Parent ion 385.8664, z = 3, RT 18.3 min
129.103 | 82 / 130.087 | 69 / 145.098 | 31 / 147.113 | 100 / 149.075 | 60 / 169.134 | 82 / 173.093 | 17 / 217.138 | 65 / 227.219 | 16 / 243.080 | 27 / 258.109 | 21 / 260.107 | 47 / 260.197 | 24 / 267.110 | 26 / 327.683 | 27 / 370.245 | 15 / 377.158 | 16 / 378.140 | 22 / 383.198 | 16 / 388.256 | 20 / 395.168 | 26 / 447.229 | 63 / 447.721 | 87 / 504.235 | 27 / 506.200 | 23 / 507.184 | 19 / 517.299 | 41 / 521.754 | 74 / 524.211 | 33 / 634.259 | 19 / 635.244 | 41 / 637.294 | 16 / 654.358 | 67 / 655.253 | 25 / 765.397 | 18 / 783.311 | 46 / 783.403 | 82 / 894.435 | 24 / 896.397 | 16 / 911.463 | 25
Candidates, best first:
1. IMQEHEQIK | 99%
Calculated mass: 1154.5754 Da
Error: +1.7 ppm
Explained intensity: 70%
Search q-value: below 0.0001
Precursor neutral mass: 1154.577 Da
Labelled peaks:
mz,ion
129.103,y1-H2O
130.087,y1-NH3
147.113,y1
217.138,a2
258.109,int. QE
260.107,int. MQ
260.197,y2
267.110,int. EH
327.683,y5++
370.245,y3-H2O
377.158,int. QEH-H2O
383.198,y6-H2O++
388.256,y3
395.168,int. QEH
447.229,y7-H2O++
447.721,y7-NH3++
517.299,y4
521.754,y8++
524.211,int. QEHE
654.358,y5
765.397,y6-H2O
783.403,y6
894.435,y7-NH3
896.397,b7
911.463,y7

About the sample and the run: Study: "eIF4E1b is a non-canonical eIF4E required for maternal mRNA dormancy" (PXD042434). The sample originates from Danio rerio. For digestion, trypsin was used. Dissociation method: HCD.